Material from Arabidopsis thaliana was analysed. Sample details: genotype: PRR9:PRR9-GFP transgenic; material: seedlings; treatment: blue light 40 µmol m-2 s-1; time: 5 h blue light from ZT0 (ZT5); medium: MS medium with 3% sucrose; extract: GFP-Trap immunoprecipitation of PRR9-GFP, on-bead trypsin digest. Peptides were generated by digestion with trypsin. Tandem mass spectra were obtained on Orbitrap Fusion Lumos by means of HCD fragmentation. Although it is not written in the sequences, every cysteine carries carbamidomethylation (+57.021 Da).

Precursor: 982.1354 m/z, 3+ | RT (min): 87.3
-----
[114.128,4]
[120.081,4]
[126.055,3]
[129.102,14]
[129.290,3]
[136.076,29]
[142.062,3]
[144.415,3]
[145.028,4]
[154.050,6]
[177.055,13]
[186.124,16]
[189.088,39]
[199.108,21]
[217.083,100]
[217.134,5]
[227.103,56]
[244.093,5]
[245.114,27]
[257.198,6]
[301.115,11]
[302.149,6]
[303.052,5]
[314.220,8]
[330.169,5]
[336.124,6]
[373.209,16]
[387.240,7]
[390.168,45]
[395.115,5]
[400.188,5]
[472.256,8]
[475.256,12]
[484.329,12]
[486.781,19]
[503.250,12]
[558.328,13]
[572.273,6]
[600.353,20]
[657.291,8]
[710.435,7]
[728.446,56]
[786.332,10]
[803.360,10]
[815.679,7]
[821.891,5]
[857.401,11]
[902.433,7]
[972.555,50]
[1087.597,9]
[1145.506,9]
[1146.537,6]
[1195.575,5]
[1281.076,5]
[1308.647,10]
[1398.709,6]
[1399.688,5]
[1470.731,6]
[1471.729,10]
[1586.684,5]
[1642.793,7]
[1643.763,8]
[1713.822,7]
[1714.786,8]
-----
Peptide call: SEIPEYLNGEVAGDYGYDPFGLGKKPE
How sure: fairly high
Elemental formula: C134H194N30O45; Monoisotopic mass: 2943.3814 Da; Matched intensity: 63%; Observed mass: 2943.384 Da; Cleavage: one end was not made by the enzyme
Peaks accounted for: 120.081 immonium F; 136.076 immonium Y; 186.124 int. GK; 189.088 a2; 217.083 b2; 227.103 y2-H2O; 244.093 int. AGD; 245.114 y2; 257.198 int. KK; 301.115 int. NGE; 302.149 int. PFG; 314.220 int. GKK; 330.169 b3; 373.209 y3; 390.168 int. PEY; 400.188 int. NGEV; 472.256 int. PFGLG; 486.781 y9 2+; 503.250 int. IPEY; 558.328 y5; 600.353 int. PFGLGK; 821.891 y15 2+; 857.401 y16 2+; 972.555 y9; 1087.597 y10; 1470.731 y13; 1642.793 y15; 1713.822 y16